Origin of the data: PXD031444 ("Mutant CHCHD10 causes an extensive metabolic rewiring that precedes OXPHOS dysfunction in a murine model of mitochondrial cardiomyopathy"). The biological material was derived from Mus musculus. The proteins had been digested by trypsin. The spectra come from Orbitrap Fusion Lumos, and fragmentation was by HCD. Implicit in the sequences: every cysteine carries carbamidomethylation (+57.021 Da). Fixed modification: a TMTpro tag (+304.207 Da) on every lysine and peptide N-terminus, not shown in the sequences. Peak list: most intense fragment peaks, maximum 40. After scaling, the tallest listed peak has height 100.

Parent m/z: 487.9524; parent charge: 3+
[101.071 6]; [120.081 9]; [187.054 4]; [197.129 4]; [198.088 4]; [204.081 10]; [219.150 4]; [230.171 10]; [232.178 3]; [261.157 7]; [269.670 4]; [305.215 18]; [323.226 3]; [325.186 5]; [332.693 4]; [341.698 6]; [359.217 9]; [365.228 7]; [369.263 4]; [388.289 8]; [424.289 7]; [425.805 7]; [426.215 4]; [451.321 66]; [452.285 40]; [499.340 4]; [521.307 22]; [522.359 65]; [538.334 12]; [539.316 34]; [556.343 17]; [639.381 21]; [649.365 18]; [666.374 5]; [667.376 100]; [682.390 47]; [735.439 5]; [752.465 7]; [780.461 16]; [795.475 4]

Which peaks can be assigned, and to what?
* 451.32 = y1 +K
* 522.36 = y2 +A
* 682.39 = y3 +C
* 341.70 = y3++
* 795.48 = y4 +I
* 452.29 = b1 +F
* 539.32 = b2 +S
* 667.38 = b3 +Q
* 780.46 = b4 +I
* 521.31 = b2-H2O
* 649.37 = b3-H2O
* 424.29 = a1
* 639.38 = a3
* 752.47 = a4
* 101.07 = immonium Q
* 120.08 = immonium F
* 305.22 = tag ion

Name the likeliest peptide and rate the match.
* FSQICAK (prob. 0.99)